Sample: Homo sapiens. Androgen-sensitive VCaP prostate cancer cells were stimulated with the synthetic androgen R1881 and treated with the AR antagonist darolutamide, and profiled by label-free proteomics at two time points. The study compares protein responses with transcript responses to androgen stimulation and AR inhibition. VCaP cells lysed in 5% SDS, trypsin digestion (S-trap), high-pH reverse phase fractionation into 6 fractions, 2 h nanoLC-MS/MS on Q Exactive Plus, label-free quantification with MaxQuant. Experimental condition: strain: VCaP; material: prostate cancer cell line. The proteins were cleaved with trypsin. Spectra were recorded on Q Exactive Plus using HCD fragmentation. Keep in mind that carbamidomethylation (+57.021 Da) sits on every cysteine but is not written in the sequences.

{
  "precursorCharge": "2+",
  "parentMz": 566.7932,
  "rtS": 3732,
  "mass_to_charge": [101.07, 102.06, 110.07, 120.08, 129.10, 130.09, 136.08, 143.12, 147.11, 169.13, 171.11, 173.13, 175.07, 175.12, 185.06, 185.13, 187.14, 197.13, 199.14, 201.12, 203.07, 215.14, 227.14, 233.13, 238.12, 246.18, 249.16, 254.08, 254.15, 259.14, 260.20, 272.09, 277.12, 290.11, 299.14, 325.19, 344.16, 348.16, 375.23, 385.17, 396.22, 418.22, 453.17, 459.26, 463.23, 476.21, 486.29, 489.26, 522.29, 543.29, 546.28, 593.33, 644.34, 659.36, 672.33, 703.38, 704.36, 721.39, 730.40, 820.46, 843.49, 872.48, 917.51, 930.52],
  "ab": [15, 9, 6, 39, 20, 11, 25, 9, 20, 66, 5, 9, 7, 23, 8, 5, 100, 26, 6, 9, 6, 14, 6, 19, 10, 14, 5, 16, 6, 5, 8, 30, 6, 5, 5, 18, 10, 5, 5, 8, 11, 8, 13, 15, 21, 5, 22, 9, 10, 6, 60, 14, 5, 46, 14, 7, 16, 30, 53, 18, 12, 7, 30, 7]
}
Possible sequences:
- DSSLALGAGWR	99%
PTMs: none
Calculated monoisotopic mass: 1131.5673 Da
Mass error: +4.0 ppm
Matched intensity: 26%
Cleavages seen: 8 of 10
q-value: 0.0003
Species: Homo sapiens
Observed mass: 1131.572 Da
Annotation: 175.07: a2; 175.12: y1; 185.06: b2-H2O; 203.07: b2; 272.09: b3-H2O; 385.17: b4-H2O; 418.22: y3; 489.26: y4; 546.28: y5; 659.36: y6; 730.40: y7; 843.49: y8; 930.52: y9
Further peaks fit a co-eluting peptide: TIPVQAFEVK [z=2] - 147.11: y1; 215.14: b2; 246.18: y2; 522.29: y4; 593.33: y5; 721.39: y6; 820.46: y7; 917.51: y8